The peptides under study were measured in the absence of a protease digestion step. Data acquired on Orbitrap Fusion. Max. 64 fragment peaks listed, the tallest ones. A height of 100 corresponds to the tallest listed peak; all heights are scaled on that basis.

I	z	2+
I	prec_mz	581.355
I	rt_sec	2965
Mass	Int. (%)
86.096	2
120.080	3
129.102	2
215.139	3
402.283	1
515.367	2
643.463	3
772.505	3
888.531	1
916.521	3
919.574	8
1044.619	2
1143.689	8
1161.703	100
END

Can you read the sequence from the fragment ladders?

The precursor at m/z 581.355 with charge 2+ has a neutral mass of 1160.695 Da.

Series: y; read from: C-terminus; start: water plus a proton (19.018):
y ion 402.283: +383.265 = a gap that this step does not resolve
y ion 515.367: +113.084 = L/I
y ion 643.463: +128.096 = K
y ion 772.505: +129.042 = E
y ion 919.574: +147.069 = F
Difference between MH+ and the last y ion: 242.13 = a mass that would fit E + L/I, or K + N

b ions, from the N-terminus, starting at a proton (1.007):
b ion 916.521: +915.514 = a gap that this step does not resolve
b ion 1044.619: +128.098 = K
Taking water and the last b ion from MH+ leaves 99.07 = V

b 916.521 plus y 402.283 differs from the neutral mass plus two protons by 156.09 = R

Combined: {242.13}FEKLRKV. These steps give only the mass of each gap. L = Leu or Ile.

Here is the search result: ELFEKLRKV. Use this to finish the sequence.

The gap of 242.13 is EL, calculated 242.127.
The whole peptide comes to 1160.692 Da, against 1160.695 measured.

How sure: high, 99%
Identified fragments: 402.28 (y3 +RKV), 515.37 (y4 +L), 643.46 (y5 +K), 772.51 (y6 +E), 919.57 (y7 +F), 916.52 (b7), 1044.62 (b8 +K), 215.14 (a2), 888.53 (a7), 1161.70 (precursor), 86.10 (L/I immonium), 120.08 (F immonium)